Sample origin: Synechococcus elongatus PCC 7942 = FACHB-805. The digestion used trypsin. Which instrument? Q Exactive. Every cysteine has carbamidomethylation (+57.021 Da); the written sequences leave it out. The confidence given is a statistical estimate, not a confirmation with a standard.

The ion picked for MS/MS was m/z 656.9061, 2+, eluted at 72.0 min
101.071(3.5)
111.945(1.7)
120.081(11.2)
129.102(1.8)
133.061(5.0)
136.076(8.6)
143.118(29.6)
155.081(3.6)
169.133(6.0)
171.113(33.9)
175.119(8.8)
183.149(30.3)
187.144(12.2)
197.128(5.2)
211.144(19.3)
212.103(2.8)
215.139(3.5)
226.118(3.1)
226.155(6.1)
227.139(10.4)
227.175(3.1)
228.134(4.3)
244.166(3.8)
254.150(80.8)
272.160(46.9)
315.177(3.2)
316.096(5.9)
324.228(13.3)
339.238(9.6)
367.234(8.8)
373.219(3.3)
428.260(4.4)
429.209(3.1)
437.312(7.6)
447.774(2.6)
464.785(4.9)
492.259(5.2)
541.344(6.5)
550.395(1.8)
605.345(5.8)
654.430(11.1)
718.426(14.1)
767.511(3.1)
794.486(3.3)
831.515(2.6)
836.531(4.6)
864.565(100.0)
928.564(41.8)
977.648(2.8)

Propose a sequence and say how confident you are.
GLTIPILLLM[Oxidation]GR (99%)

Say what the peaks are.
143.118,a2
171.113,b2
175.119,y1
183.149,internal IP-CO
187.144,internal LT-CO
197.128,internal LT-H2O
211.144,internal IP
215.139,internal LT
227.175,internal IL
244.166,a3
254.150,b3-H2O
272.160,b3
315.177,y3-CH4SO
324.228,internal IPI
367.234,b4-H2O
428.260,y4-CH4SO
437.312,internal IPIL
464.785,y8 2+
492.259,y4
541.344,y5-CH4SO
550.395,internal PILLL
605.345,y5
654.430,y6-CH4SO
718.426,y6
767.511,y7-CH4SO
831.515,y7
864.565,y8-CH4SO
928.564,y8
977.648,y9-CH4SO

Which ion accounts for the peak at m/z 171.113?
You are looking at b2 at m/z 171.113, which corresponds to the first 2 residues (GL), charge 1+.

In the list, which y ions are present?
y1, y4, y5, y6, y7 and y8.

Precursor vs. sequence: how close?
Since the calculated m/z is 656.9047, the error works out to +2.1 ppm.